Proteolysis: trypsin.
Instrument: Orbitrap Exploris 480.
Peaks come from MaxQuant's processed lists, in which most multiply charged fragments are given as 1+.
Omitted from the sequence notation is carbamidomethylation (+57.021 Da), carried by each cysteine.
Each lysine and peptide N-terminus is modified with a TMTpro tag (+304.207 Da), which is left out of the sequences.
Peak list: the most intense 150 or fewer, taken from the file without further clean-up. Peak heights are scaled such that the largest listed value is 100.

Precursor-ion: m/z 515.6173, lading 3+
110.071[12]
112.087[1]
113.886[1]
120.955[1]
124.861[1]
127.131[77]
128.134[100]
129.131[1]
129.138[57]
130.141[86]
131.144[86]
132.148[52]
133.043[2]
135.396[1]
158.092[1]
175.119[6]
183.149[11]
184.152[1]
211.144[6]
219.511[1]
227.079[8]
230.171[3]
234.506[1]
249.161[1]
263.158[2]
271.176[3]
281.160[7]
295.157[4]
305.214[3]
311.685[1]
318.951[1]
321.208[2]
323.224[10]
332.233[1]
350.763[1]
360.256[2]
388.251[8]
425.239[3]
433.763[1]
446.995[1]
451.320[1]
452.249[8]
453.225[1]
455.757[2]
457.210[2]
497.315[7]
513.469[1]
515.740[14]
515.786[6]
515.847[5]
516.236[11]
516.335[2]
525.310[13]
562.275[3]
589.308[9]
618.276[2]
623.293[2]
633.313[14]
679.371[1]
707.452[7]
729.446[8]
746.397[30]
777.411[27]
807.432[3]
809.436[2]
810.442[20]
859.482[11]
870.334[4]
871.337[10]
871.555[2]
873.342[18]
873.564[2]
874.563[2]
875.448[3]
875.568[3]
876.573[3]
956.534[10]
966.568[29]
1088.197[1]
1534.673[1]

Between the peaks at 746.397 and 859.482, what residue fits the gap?
Taking the difference yields 113.085, in agreement with leucine or isoleucine (L/I), residue mass 113.084.

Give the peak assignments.
y1 = 175.119 | y4 = 562.275 | y5 = 633.313 | y6 = 746.397 | y7 = 859.482 | y8 = 956.534 | b1 = 452.249 | b2 = 589.308 | b2(2+) = 295.157 | y1-NH3 = 158.092 | y2-NH3 = 271.176 | b2-CH4SO = 525.310 | immonium H = 110.071 | immonium R-NH3 = 112.087 | immonium C(cam) = 133.043 | cleaved tag = 305.214 | reporter = 127.131 | reporter = 128.134 | reporter = 129.131 | reporter = 129.138 | reporter = 130.141 | reporter = 131.144 | reporter = 132.148

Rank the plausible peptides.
{"M[Oxidation]HPLLANCLR": 0.99}

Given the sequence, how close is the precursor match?
Since the calculated m/z is 515.6169, the error works out to +0.8 ppm.

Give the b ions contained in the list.
b1 and b2.

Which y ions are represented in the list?
y1, y4, y5, y6, y7 and y8.

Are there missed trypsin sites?
Missed sites: 0.